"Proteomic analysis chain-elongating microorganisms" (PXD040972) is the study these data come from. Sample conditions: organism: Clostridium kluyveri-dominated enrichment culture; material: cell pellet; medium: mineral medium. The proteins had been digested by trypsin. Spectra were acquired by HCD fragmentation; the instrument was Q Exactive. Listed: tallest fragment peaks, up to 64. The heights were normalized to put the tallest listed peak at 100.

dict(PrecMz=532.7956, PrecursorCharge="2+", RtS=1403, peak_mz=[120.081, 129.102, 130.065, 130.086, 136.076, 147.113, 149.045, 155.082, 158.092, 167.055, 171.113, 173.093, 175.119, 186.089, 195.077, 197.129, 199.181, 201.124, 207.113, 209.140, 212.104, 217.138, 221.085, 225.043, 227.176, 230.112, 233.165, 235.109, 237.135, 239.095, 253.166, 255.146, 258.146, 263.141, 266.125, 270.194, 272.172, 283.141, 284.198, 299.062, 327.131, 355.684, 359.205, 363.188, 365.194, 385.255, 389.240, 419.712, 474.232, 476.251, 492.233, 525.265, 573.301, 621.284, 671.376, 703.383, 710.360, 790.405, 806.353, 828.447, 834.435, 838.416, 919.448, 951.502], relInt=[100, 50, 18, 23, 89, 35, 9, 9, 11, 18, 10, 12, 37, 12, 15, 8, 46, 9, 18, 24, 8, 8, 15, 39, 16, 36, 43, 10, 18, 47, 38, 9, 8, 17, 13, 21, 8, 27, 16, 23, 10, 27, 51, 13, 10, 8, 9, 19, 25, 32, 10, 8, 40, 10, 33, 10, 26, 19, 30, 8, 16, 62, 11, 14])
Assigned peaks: [(175.119, "y(1)"), (272.172, "y(2)"), (359.205, "y(3)"), (474.232, "y(4)"), (573.301, "y(5)"), (710.360, "y(6)"), (355.684, "y(6)^2+"), (838.416, "y(8)"), (419.712, "y(8)^2+"), (951.502, "y(9)"), (476.251, "y(9)^2+"), (227.176, "b(2)"), (284.198, "b(3)"), (158.092, "y(1)-NH3"), (255.146, "y(2)-NH3"), (199.181, "a(2)"), (266.125, "internal GAH"), (365.194, "internal GAHV")]
Best hit: ILGAHVDSPR (very high, 99%)
Modified residues: none
Cleavages seen: 9 of 9
Residues the ladder does not order: none